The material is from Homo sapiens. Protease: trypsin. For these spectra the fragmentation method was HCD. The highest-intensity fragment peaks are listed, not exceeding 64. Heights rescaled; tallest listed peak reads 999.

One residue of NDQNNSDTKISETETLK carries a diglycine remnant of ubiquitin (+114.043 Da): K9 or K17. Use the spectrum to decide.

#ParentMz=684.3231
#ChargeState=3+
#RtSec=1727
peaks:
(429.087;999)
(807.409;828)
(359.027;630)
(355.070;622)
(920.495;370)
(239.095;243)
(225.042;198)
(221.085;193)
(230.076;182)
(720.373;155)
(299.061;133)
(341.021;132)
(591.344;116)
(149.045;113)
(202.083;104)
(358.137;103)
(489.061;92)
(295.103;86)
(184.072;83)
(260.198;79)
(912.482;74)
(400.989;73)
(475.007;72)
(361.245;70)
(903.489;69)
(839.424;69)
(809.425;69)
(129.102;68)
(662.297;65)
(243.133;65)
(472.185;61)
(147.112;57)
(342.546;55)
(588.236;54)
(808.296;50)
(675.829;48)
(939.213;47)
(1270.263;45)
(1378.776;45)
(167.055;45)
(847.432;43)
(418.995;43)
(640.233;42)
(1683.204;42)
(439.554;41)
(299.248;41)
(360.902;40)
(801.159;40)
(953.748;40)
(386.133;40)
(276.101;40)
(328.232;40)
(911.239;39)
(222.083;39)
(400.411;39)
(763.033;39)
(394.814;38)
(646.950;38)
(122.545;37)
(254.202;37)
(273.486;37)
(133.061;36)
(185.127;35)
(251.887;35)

The observation of y6 at 720.373, y7 at 807.409 and y8 at 920.495 is consistent with K9 and inconsistent with K17. Modified at K9: NDQNNSDTK[GG]ISETETLK.

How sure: 0.99
Peak identities: 129.102 y1-H2O | 147.112 y1 | 202.083 a2 | 230.076 b2 | 260.198 y2 | 358.137 b3 | 361.245 y3 | 472.185 b4 | 591.344 y5 | 720.373 y6 | 807.409 y7 | 847.432 y14++ | 903.489 y8-NH3 | 920.495 y8